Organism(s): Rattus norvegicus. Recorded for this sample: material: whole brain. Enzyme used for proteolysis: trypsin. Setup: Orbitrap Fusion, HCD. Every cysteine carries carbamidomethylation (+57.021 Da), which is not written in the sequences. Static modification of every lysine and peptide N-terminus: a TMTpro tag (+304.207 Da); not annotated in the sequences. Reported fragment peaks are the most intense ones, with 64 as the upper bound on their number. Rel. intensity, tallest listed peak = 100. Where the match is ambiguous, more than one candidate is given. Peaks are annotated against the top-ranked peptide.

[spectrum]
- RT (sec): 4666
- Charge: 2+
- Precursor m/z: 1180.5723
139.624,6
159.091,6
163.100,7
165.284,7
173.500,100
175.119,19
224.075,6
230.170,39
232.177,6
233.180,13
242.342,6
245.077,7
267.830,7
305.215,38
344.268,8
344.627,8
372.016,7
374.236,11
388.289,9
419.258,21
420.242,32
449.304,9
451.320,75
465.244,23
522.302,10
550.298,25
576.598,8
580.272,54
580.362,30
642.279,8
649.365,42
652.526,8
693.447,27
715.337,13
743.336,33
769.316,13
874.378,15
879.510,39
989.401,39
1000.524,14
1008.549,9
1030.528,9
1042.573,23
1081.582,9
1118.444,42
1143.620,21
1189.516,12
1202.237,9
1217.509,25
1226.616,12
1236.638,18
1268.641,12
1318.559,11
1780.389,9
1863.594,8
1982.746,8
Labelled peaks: {"451.320": "y1", "580.362": "y2", "693.447": "y3", "879.510": "y5", "1042.573": "y6", "1143.620": "y7", "465.244": "b1", "580.272": "b2", "743.336": "b3", "874.378": "b4", "989.401": "b5", "1118.444": "b6", "1217.509": "b7", "1318.559": "b8", "715.337": "a3", "1189.516": "a7", "245.077": "internal DE", "305.215": "cleaved tag"}
Leading candidate: CDYMDEVTYGELEK (99%)
Mods: only the fixed ones; Elemental formula: C90[13C]14H160N18[15N]4O35S2; Monoisotopic mass: 2359.1209 Da; Mass error: +3.9 ppm; Share of listed intensity explained: 48%; Bonds covered: 12 of 13; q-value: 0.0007; Protein match: Heterogeneous nuclear ribonucleoprotein U-like protein 2 (Hnrnpul2, A6HZV0); Location: 613-626; Protein's organism: Rattus norvegicus; Order taken from the database: G10-E11